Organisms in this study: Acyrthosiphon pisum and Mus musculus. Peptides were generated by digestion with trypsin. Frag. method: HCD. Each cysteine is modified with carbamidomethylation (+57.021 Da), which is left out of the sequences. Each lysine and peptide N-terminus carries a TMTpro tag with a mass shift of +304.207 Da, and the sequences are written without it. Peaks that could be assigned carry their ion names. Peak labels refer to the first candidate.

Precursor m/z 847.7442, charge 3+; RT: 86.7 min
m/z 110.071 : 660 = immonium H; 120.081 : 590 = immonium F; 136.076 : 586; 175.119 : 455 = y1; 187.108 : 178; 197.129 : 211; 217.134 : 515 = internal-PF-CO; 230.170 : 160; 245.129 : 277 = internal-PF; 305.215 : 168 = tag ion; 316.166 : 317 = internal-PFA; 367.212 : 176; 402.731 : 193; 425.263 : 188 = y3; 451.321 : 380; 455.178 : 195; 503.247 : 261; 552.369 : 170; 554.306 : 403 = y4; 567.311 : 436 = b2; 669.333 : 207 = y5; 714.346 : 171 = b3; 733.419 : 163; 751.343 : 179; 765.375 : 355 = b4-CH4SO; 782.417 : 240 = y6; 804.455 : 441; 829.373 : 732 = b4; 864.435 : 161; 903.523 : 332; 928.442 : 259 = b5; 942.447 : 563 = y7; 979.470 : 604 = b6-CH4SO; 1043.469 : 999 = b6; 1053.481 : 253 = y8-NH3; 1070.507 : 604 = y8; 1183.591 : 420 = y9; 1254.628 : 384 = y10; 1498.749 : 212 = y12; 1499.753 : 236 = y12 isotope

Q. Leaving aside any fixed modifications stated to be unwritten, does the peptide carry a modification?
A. Yes, it is modified: oxidation on M3.

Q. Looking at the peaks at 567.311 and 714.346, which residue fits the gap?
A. The observed gap, 147.035, agrees with the residue mass of methionine (M) with oxidation, 147.035.

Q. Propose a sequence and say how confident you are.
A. FDM[+15.9949]DVDPFAIQCLDEHLR
Certainty: confident
Runners-up: none

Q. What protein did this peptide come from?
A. Beta-1,3-galactosyl-O-glycosyl-glycoprotein beta-1,6-N-acetylglucosaminyltransferase (Gcnt1, Q09324, Mus musculus), residues 402 to 419.

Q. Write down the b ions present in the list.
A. b2, b3, b4, b5 and b6.

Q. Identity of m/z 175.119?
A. That peak, m/z 175.119, is y1: the last residue (R), charge 1+.

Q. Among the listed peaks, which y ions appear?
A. y1, y3, y4, y5, y6, y7, y8, y9, y10 and y12.